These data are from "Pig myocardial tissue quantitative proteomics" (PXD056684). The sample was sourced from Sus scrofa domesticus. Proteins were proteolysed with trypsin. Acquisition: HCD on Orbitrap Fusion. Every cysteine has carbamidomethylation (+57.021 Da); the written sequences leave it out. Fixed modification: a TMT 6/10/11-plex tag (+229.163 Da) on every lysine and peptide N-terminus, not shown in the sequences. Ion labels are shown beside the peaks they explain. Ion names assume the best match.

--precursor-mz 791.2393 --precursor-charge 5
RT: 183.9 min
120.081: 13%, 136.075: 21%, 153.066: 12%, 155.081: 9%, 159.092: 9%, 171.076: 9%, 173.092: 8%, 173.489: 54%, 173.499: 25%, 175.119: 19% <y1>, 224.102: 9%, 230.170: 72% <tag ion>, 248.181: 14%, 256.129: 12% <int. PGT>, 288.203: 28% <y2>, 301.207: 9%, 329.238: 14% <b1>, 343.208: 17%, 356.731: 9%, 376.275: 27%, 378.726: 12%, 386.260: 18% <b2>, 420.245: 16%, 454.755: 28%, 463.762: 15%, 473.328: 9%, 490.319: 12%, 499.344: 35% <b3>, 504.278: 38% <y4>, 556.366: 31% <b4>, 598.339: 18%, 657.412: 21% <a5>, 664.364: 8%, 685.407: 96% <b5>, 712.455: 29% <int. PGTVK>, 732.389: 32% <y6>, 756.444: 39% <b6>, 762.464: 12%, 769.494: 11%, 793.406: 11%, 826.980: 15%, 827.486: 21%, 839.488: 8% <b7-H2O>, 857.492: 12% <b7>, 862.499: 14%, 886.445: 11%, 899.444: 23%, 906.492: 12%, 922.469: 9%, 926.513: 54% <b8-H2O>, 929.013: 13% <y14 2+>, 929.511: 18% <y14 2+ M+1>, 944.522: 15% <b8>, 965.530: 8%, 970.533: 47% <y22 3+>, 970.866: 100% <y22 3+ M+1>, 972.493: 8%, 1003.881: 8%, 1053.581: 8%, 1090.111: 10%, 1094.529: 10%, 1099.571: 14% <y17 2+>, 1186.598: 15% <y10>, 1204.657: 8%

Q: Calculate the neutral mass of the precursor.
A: (m/z − 1.00728) × 5 = 3951.160 Da.

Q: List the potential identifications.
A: VGLGEATSVPGTVKPEDKLEAPELDLDSELR (confidence 99%)

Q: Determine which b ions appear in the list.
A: b1, b2, b3, b4, b5, b6, b7 and b8.

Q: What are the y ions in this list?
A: y1, y2, y4, y6, y10, y14, y17 and y22.

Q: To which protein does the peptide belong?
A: Titin (A0A480SN35), residues 18776 to 18806; number of other genes with the same peptide: 19.